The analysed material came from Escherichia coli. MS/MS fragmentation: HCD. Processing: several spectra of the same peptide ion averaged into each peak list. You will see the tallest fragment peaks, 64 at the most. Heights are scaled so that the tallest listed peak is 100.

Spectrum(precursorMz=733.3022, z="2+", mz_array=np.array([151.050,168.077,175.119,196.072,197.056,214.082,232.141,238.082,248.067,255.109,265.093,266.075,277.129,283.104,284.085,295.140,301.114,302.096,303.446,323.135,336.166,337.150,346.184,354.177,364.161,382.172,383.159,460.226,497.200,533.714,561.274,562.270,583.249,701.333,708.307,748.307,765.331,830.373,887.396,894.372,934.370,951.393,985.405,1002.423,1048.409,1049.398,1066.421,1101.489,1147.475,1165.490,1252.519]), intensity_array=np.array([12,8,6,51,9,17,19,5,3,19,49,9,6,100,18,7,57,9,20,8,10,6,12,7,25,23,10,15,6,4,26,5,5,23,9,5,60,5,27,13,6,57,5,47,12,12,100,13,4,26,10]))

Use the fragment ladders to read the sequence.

From precursor m/z 733.3022 and charge 2+, the neutral mass comes to 1464.590 Da.

In the y series, reading runs from the C-terminus and begins at water plus a proton (19.018):
y1 175.119: +156.101 = R
y2 232.141: +57.022 = G
y3 346.184: +114.043 = N
y4 460.226: +114.042 = N
y5 561.274: +101.048 = T
y6 708.307: +147.033 = M(+15.99)
y7 765.331: +57.024 = G
y8 894.372: +129.041 = E
y9 951.393: +57.021 = G
y10 1066.421: +115.028 = D
y11 1165.490: +99.069 = V
y12 1252.519: +87.029 = S
Step from the final y ion to the whole peptide (MH+): 213.08 = residues not identified by this step

Reading the b ions from the N-terminus, with a proton (1.007) as the start:
b 214.082: +213.075 = residues not identified by this step
b 301.114: +87.032 = S

From these steps alone: <213.075>SVDGEGM(ox)TNNGR.

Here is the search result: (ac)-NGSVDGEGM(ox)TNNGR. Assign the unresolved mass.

The gap of 213.075 is (ac)-NG, calculated 213.075.
The peptide's calculated mass is 1464.590 Da.

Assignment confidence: 0.99
Peak identities: y1 (175.119), b2-H2O (196.072), b2-NH3 (197.056), b2 (214.082), y2 (232.141), b3-H2O (283.104), b3-NH3 (284.085), b3 (301.114), DGE internal (302.096), y3 (346.184), b4-H2O (382.172), y4 (460.226), b5-H2O (497.200), y10^2 (533.714), y5 (561.274), y5 M+1 (562.270), y11^2 (583.249), y7-CH4SO (701.333), y6 (708.307), y7-NH3 (748.307), y7 (765.331), y8-CH4SO (830.373), y9-CH4SO (887.396), y8 (894.372), y9-NH3 (934.370), y9 (951.393), y10-CH4SO (1002.423), y10-H2O (1048.409), y10-NH3 (1049.398), y10 (1066.421), y11-CH4SO (1101.489), y11-H2O (1147.475), y11 (1165.490), y12 (1252.519)